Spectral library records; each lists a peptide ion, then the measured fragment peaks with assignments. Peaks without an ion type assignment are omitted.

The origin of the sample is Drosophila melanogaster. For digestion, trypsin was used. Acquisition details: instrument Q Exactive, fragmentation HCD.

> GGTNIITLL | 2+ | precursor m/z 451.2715
• 132.102 1.00 y1
• 187.144 0.66 IT-CO internal
• 197.129 0.21 IT-H2O internal
• 198.087 0.15 b3-H2O
• 200.139 0.12 NI-CO internal
• 215.139 0.46 IT internal
• 216.098 0.17 b3
• 228.134 0.13 NI internal
• 245.185 0.43 y2
• 311.171 0.07 TNI-H2O internal
• 312.129 0.23 b4-H2O
• 329.182 0.07 TNI internal
• 330.142 0.11 b4
• 415.231 0.14 a5
• 425.212 0.13 b5-H2O
• 426.198 0.23 b5-NH3
• 443.224 0.30 b5
• 539.285 0.09 b6-NH3
• 639.346 0.14 b7-H2O
Estimated confidence: almost certain

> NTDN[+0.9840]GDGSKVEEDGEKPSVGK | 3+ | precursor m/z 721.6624
• 129.103 1.00 y1-H2O
• 147.113 0.30 y1
• 188.103 0.71 a2
• 198.088 0.19 b2-H2O
• 199.072 0.23 b2-NH3
• 204.135 0.28 y2
• 216.099 0.75 b2
• 401.226 0.15 y8++
• 487.289 0.85 y5
• 611.620 0.14 y18+++
• 615.384 0.20 y6
• 715.987 0.15 prec-NH3+++
• 773.394 0.30 y15++
• 801.445 0.24 y8
• 859.418 0.34 y17++
• 916.477 0.22 y9
• 916.927 0.34 y18++
• 974.442 0.39 y19++
• 974.947 0.51 y19++ isotope
• 1045.512 0.15 y10
• 1174.561 0.23 y11
Estimated confidence: almost certain

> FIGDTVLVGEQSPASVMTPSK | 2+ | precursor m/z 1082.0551
• 120.081 0.33 immonium F
• 201.123 0.16 TV internal
• 233.165 0.46 a2
• 234.144 0.14 y2
• 261.159 0.26 b2
• 274.103 0.24 GDT internal
• 286.140 0.13 IGD internal
• 314.207 0.15 TVL internal
• 331.197 0.94 y3
• 373.172 0.20 GDTV internal
• 432.245 0.34 y4
• 433.204 0.29 b4
• 534.258 0.15 b5
• 545.276 0.11 y5-H2O
• 563.285 0.30 y5
• 605.333 0.12 a6
• 615.313 0.28 b6-H2O
• 633.324 0.35 b6
• 662.354 0.16 y6
• 728.399 0.14 b7-H2O
• 746.410 0.16 b7
• 749.387 0.16 y7
• 917.476 0.47 y9
• 1004.508 0.27 y10
• 1132.568 0.14 y11
• 1261.613 0.13 y12
• 1318.631 1.00 y13
• 1417.697 0.40 y14
• 1530.785 0.28 y15
Estimated confidence: almost certain

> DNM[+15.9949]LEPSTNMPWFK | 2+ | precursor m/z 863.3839
• 120.081 0.32 immonium F
• 129.102 0.22 y1-H2O
• 130.086 0.11 y1-NH3
• 147.112 0.18 y1
• 230.077 0.30 b2
• 233.130 0.10 M[+15.9949]L-CO internal
• 261.126 0.13 M[+15.9949]L internal
• 284.139 0.21 PW internal
• 294.180 0.20 y2
• 313.113 0.12 b3-CH4SO
• 359.103 0.11 b3-H2O
• 360.084 0.15 b3-NH3
• 377.111 1.00 b3
• 390.169 0.13 M[+15.9949]LE internal
• 400.184 0.08 PSTN internal
• 431.206 0.12 PWF internal
• 490.194 0.10 b4
• 531.221 0.15 PSTNM internal
• 555.237 0.10 b5-CH4SO
• 577.312 0.78 y4
• 708.355 0.10 y5
• 1107.526 0.85 y9
• 1236.565 0.10 y10
Estimated confidence: almost certain